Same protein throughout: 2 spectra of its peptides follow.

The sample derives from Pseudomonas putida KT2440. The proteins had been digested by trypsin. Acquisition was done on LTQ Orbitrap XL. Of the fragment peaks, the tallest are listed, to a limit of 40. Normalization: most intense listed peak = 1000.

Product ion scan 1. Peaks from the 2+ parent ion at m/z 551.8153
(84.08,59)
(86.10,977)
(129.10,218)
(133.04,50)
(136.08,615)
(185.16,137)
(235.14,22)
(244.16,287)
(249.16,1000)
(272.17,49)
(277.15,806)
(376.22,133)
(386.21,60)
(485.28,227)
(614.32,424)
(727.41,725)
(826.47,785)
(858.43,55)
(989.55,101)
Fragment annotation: 272.17 y2, 386.21 y3, 485.28 y4, 614.32 y5, 727.41 y6, 826.47 y7, 989.55 y8, 277.15 b2, 376.22 b3, 249.16 a2, 86.10 immonium L/I, 136.08 immonium Y
Best hit: IYVIEVNPR
Confidence: high

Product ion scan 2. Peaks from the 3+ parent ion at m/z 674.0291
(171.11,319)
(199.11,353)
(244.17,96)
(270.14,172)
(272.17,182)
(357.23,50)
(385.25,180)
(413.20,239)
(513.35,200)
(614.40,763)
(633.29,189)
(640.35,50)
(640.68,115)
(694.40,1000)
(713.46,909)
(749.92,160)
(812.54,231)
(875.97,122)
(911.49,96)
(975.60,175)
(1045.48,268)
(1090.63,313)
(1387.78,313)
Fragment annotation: 272.17 y2, 385.25 y3, 513.35 y4, 614.40 y5, 713.46 y6, 357.23 y6++, 812.54 y7, 975.60 y8, 1090.63 y9, 1387.78 y12, 694.40 y12++, 875.97 y15++, 911.49 y16++, 640.35 y17+++, 199.11 b2, 270.14 b3, 633.29 b6, 1045.48 b10, 749.92 y13-H2O++, 171.11 a2, 413.20 int. PSID
Best hit: TPASFEPSIDYVVTKLPR
Confidence: high

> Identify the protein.
Carbamoyl phosphate synthase large chain (carB, Q88DU6).

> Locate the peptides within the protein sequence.
TPASFEPSIDYVVTKLPR (344-361), IYVIEVNPR (836-844).

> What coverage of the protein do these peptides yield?
3% of the sequence (27 out of 1073 residues).